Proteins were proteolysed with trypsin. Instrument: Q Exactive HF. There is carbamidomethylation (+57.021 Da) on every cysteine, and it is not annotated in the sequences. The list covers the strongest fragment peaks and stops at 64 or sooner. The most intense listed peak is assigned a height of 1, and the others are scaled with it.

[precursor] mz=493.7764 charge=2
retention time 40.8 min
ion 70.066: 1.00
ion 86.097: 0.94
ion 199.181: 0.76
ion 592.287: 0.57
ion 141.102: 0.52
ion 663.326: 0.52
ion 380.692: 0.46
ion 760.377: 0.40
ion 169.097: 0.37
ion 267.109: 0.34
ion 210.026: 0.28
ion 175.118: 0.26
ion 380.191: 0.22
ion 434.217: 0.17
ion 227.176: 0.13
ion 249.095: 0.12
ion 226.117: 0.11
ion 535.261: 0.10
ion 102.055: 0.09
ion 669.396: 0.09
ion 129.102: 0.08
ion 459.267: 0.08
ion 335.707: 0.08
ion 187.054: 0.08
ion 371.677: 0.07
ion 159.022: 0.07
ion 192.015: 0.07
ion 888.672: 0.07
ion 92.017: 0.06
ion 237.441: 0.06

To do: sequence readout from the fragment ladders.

The precursor ion at m/z 493.7764 carries charge 2+, so its neutral mass is 985.538 Da.

y series | from C-terminus | start H2O + H+ (19.018):
y1 175.118: +156.100 = R
y? 434.217: +259.099 = tentatively C(+57.02) + V, or M + Q, order unknown
y? 535.261: +101.044 = T
y? 592.287: +57.026 = G
y? 663.326: +71.039 = A
y? 760.377: +97.051 = P
Going from the last y ion to the whole peptide (MH+): 226.17 = a gap consistent with L/I + L/I

That gives {226.17}PAGT{259.099}R; these steps do not settle the rest.

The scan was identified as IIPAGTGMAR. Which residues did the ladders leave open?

- II: calculated 226.168, observed 226.17
- GMA: calculated 259.099, observed 259.099
Its calculated mass is 985.538 Da, and the precursor gives 985.538.

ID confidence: very strong
Assigned peaks:
70.066: imm. P
86.097: imm. L/I
141.102: int PA-CO
169.097: int PA
175.118: y1
199.181: a2
226.117: int PAG
227.176: b2
380.692: y8++
434.217: y4
535.261: y5
592.287: y6
663.326: y7
760.377: y8